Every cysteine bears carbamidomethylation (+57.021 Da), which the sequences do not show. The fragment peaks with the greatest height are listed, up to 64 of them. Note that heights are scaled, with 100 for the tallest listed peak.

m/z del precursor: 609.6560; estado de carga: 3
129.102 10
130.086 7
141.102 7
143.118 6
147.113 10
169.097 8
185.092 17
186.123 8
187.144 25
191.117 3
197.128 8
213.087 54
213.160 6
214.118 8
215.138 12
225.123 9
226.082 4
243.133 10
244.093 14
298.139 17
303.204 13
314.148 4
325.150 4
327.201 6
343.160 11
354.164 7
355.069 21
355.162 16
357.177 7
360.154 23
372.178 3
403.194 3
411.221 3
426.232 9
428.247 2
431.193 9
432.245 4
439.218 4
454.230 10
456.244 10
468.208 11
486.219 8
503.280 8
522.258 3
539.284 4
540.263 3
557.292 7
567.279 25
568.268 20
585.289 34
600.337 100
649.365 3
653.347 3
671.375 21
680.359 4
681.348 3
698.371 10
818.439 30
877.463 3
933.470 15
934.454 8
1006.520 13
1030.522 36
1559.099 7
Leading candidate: ELENVIVPDFAPAEGVK
Assignment confidence: almost certain, 99%
Modifications: none | Molecular formula: C83H131N19O27 | Error: -0.0 ppm | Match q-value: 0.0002 | Measured neutral mass: 1825.946 Da | Order not shown by the fragments: E1-L2, G15-V16
Fragment assignments:
ion	m/z
y1 +K	147.113
y3 +GV	303.204
y4 +E	432.245
y5 +A	503.280
y6 +P	600.337
y7 +A	671.375
y8 +F	818.439
y9 +D	933.470
y10 +P	1030.522
b2 +EL	243.133
b3 +E	372.178
b4 +N	486.219
b5 +V	585.289
b6 +I	698.371
y1-H2O	129.102
y1-NH3	130.086
b2-H2O	225.123
b3-H2O	354.164
b4-H2O	468.208
b5-H2O	567.279
b5-NH3	568.268
b6-H2O	680.359
b6-NH3	681.348
b8-NH3	877.463
a2	215.138
a5	557.292
internal-AP-CO	141.102
internal-AP	169.097
internal-PD-CO	185.092
internal-NV-CO	186.123
internal-VP	197.128
internal-PD	213.087
internal-VI	213.160
internal-NV	214.118
internal-EN-H2O	226.082
internal-EN	244.093
internal-PAE	298.139
internal-ENV-H2O	325.150
internal-NVI	327.201
internal-ENV	343.160
internal-PAEG	355.162
internal-LEN	357.177
internal-PDF	360.154
internal-PDFA	431.193
internal-PAEGV	454.230
internal-LENV	456.244

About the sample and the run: Sample origin: Verticillium dahliae JR2. The sample: strain: JR2; material: mycelium; medium: potato dextrose medium; time: 5 days growth; extract: GFP-Trap pull-down eluate. Proteolysis: trypsin. Acquired on Q Exactive HF. These are deconvoluted peaks, so an ion of higher charge, the precursor included, can appear at its 1+ m/z.